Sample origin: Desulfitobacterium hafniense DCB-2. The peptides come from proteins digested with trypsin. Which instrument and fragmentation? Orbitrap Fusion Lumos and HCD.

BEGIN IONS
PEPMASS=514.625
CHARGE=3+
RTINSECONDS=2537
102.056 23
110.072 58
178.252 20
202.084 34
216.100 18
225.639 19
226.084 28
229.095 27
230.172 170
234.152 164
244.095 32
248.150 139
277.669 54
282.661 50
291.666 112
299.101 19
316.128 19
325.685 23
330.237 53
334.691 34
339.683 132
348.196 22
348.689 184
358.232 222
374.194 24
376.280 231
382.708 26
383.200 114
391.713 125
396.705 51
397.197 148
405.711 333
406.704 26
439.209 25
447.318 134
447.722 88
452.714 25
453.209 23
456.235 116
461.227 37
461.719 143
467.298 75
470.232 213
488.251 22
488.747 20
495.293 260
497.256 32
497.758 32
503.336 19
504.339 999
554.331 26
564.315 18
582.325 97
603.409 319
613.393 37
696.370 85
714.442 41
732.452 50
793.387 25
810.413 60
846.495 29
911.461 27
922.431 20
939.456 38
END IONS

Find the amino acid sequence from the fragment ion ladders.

Given a precursor m/z of 514.625 and a charge of 3+, the neutral mass equals 1540.853 Da.

Reading from the C-terminal end, the y series starts at water plus a proton (19.018):
y1 376.280: +357.262 = K(+229.16)
y2 447.318: +71.038 = A
y3 504.339: +57.021 = G
y4 603.409: +99.070 = V
y5 732.452: +129.043 = E
y6 846.495: +114.043 = N
Final y -> MH+: 695.37 = unidentified residues

b series from the N-terminal end, starting value H+ (1.007):
b1 358.232: +357.225 = Q with the terminal +229.16
b2 495.293: +137.061 = H
b3 582.325: +87.032 = S
b4 696.370: +114.045 = N
b5 810.413: +114.043 = N
b6 939.456: +129.043 = E

The matched peptide reads (tmt)-QHSNNEVGAK(tmt) and has a calculated mass of 1540.836 Da.

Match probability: 99%
Peak identities:
102.06 → E immonium
110.07 → H immonium
202.08 → internal SN
216.10 → internal NE-CO
226.08 → internal NE-H2O
229.10 → internal NN
230.17 → tag ion
244.10 → internal NE
248.15 → b2²⁺
282.66 → b3-H2O²⁺
291.67 → b3²⁺
316.13 → internal SNN
330.24 → a1
339.68 → b4-H2O²⁺
348.69 → b4²⁺
358.23 → b1
376.28 → y1
396.71 → b5-H2O²⁺
397.20 → b5-NH3²⁺
405.71 → b5²⁺
447.32 → y2
461.23 → b6-H2O²⁺
461.72 → b6-NH3²⁺
467.30 → a2
470.23 → b6²⁺
495.29 → b2
504.34 → y3
554.33 → a3
564.32 → b3-H2O
582.33 → b3
603.41 → y4
696.37 → b4
714.44 → y5-H2O
732.45 → y5
793.39 → b5-NH3
810.41 → b5
846.50 → y6
911.46 → a6
922.43 → b6-NH3
939.46 → b6